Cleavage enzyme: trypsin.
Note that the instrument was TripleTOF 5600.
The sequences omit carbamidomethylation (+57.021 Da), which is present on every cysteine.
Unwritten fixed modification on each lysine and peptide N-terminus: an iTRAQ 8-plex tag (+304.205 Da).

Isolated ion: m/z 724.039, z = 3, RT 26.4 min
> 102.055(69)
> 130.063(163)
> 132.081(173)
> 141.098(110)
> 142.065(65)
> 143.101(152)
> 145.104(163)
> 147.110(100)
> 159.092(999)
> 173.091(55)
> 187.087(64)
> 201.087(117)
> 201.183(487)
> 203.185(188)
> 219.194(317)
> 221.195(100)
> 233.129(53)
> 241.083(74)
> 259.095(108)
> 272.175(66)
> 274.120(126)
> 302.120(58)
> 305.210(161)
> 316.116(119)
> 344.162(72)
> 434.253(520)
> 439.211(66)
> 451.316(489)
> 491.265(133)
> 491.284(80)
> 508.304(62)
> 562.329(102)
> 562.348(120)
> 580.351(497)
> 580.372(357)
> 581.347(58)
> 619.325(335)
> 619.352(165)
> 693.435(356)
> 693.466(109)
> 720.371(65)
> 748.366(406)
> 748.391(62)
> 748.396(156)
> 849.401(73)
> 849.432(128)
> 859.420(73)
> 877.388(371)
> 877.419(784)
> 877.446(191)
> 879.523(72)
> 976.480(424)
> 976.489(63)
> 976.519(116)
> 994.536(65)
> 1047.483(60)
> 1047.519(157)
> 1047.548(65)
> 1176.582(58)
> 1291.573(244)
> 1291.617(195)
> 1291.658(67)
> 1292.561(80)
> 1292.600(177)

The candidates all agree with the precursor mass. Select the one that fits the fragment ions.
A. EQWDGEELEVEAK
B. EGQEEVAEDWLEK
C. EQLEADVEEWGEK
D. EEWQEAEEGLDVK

The answer is B.

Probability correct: 0.99
Peak identities:
y(1)+	451.316
y(2)+	580.351
y(3)+	693.435
y(4)+	879.523
y(5)+	994.536
b(1)+	434.253
b(2)+	491.284
b(3)+	619.325
b(4)+	748.366
b(5)+	877.419
b(6)+	976.489
b(7)+	1047.519
b(8)+	1176.582
b(9)+	1291.617
y(2)-H2O+	562.348
b(5)-H2O+	859.420
internal-AE-CO	173.091
internal-AE	201.087
immonium E	102.055
immonium W	159.092
cleaved tag	305.210